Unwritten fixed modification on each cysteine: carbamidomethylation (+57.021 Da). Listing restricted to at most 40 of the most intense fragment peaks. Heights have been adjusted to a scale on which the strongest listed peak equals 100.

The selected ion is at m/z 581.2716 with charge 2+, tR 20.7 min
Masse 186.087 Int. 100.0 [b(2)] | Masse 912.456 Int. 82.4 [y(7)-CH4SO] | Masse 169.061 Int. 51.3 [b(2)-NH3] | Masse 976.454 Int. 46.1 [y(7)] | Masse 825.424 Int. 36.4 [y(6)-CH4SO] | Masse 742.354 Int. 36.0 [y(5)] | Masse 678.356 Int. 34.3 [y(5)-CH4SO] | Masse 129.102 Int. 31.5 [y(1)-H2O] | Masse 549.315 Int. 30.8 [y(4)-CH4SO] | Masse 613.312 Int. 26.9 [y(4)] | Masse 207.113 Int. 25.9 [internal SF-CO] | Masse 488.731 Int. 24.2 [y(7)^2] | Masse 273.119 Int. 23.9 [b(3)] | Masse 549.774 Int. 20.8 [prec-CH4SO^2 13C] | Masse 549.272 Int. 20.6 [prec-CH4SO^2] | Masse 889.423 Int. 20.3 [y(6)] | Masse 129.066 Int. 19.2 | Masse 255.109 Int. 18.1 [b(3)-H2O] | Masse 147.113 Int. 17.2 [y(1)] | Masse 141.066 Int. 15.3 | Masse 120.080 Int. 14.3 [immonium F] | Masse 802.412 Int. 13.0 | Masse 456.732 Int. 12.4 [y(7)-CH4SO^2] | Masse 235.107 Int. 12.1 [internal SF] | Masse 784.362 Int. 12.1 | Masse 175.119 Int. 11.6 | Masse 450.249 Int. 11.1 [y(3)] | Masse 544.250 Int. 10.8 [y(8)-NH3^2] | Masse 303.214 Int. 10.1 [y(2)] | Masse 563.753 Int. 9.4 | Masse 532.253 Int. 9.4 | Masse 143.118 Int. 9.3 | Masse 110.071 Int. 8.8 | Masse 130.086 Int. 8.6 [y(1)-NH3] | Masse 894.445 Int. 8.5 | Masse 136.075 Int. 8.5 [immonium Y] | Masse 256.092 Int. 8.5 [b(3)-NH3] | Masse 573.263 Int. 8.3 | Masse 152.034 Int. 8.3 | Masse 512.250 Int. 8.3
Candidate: GQSFEYM(ox)RK [0.99]
Modified residues: oxidation on M7
Elemental formula: C50H76N14O16S
Monoisotopic mass: 1160.5284 Da
Intensity explained: 84%
Bonds covered: 7 of 8
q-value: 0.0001

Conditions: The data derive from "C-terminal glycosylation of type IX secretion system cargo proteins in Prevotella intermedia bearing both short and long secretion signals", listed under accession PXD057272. This one is from Prevotella intermedia ATCC 25611 = DSM 20706. Sample details: strain: ATCC 25611; medium: brain-heart infusion and tryptic soy broth with hemin, vitamin K and cysteine; time: 24 h growth. Enzyme used for proteolysis: trypsin. MS used: Orbitrap Fusion Lumos.